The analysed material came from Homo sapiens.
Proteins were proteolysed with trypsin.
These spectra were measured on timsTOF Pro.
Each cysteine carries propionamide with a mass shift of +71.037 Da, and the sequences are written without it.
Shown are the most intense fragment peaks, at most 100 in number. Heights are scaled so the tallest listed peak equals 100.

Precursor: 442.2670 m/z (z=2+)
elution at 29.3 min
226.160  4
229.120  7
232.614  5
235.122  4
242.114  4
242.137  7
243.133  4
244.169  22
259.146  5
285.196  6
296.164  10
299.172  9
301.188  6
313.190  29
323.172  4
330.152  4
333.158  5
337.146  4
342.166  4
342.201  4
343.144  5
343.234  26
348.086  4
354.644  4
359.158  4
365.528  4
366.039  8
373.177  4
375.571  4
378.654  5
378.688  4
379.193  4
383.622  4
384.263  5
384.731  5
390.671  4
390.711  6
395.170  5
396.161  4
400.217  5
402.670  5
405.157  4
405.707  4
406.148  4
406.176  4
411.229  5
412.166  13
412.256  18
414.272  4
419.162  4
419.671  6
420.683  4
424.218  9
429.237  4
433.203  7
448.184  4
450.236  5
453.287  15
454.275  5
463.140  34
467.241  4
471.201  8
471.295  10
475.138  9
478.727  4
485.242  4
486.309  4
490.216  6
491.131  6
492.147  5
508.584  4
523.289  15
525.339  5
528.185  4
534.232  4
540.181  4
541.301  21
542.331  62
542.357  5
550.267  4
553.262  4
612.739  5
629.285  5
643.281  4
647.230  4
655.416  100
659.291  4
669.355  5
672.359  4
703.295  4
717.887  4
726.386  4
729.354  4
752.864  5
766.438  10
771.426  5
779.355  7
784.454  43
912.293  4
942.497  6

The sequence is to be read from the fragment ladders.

The precursor is at m/z 442.2670, its charge is 2+, and its neutral mass is 882.519 Da.

y ladder as read from the C-terminus, with water plus a proton (19.018) as the base:
y2 244.169: +225.151 = a gap that could be K + P
y3 343.234: +99.065 = V
y4 471.295: +128.061 = Q
y5 542.331: +71.036 = A
y6 655.416: +113.085 = L/I
y7 784.454: +129.038 = E
Interval from the last y ion to the full peptide (MH+): 99.07 = V

b ladder as read from the N-terminus, with a proton (1.007) as the base:
b2 229.120: +228.113 = a gap that could be D + L/I, or E + V, or M + P
b3 342.201: +113.081 = L/I
b5 541.301: +199.100 = a gap that could be A + Q
Remainder from the last b ion to MH+ minus water: 324.22 = a gap (residues unknown)

Putting the steps together: VELAQV(225.151 Da). This is not a full sequence. Leu and Ile weigh the same, so both are written L.

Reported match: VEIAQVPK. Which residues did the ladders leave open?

PK weighs 225.148, for the gap of 225.151.
Peptide mass: 882.517 Da (calculated).

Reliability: 99%
Fragment matches: 229.120: b2, 244.169: y2, 299.172: internal-AQV, 313.190: internal-IAQ, 342.201: b3, 343.234: y3, 412.256: internal-IAQV, 453.287: y4-H2O, 454.275: y4-NH3, 471.295: y4, 523.289: b5-H2O, 541.301: b5, 542.331: y5, 655.416: y6, 766.438: y7-H2O, 784.454: y7